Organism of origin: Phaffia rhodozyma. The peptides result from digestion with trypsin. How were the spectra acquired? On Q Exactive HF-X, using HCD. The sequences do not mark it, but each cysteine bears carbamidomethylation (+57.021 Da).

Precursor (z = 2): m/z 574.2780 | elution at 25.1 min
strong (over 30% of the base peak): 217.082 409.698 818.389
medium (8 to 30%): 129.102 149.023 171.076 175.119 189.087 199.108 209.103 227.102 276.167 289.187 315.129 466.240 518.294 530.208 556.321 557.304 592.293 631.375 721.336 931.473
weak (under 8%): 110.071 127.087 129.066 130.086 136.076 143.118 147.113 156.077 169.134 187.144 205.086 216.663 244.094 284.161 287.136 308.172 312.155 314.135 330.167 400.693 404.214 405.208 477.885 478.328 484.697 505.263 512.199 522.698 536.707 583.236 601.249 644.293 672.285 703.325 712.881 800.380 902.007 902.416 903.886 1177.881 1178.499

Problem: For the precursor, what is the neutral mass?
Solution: It comes to 1146.541 Da, via (m/z − 1.00728) × 2.

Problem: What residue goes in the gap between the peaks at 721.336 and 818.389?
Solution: Observed difference: 97.053. Matching residue: proline (P). Residue mass: 97.053.

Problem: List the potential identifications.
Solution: TDLPESTDAAK
Chance of being right: 99%

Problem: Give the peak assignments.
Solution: y1-H2O 129.102; y1-NH3 130.086; y1 147.113; a2 189.087; internal PE-CO 199.108; b2 217.082; internal PE 227.102; y3 289.187; b3-H2O 312.155; internal PES 314.135; b3 330.167; y8-H2O++ 400.693; y4 404.214; y8++ 409.698; y9++ 466.240; y5 505.263; internal PESTD 530.208; y6 592.293; internal PESTDA 601.249; y7-H2O 703.325; y7 721.336; y8-H2O 800.380; y8 818.389; y9 931.473

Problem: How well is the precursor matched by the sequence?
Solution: The error is +0.9 ppm relative to the theoretical m/z of 574.2775.

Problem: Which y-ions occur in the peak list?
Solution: y1, y3, y4, y5, y6, y7, y8 and y9.

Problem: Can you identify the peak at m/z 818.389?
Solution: m/z 818.389 is due to y8, that is, the last 8 residues (PESTDAAK), charge 1+.

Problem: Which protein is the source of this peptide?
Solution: Heat shock protein (A0A0F7SR66), residues 187 to 197.